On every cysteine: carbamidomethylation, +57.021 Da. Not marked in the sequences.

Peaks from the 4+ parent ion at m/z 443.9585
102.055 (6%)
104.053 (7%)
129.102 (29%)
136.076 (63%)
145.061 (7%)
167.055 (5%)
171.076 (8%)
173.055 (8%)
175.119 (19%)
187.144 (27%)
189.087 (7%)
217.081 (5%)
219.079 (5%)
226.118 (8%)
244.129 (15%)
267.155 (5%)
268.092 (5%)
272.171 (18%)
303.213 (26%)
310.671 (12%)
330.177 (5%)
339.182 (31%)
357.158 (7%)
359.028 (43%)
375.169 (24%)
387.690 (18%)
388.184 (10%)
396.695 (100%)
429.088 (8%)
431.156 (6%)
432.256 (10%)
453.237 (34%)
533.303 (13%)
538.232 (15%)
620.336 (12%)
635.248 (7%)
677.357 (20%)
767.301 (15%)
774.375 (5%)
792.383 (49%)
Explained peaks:
175.119	y1
303.213	y2
432.256	y3
533.303	y4
267.155	y4++
620.336	y5
310.671	y5++
677.357	y6
339.182	y6++
792.383	y7
396.695	y7++
453.237	y8++
244.129	b2
375.169	b3
538.232	b4
767.301	b6
330.177	y6-H2O++
774.375	y7-H2O
387.690	y7-H2O++
388.184	y7-NH3++
226.118	b2-H2O
357.158	b3-H2O
635.248	b5-NH3
145.061	int. GS
171.076	int. ST-H2O
173.055	int. N(deam)G
189.087	int. ST
217.081	int. DT
102.055	Imm-E
104.053	Imm-M
136.076	Imm-Y
Top hit: KDMYNDTLN(deam)GSTEKR (confidence 99%)
Formula: C72H117N21O29S
Protein: KH domain-containing RNA-binding protein QKI (QKI, Q96PU8)
Position in protein: 54-68
Organism: Homo sapiens
Measured neutral mass: 1771.805 Da
Order taken from the database: K1-D2, N5-D6

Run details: The sample analysed here came from Homo sapiens. Digestion enzyme: trypsin. Which fragmentation method? HCD.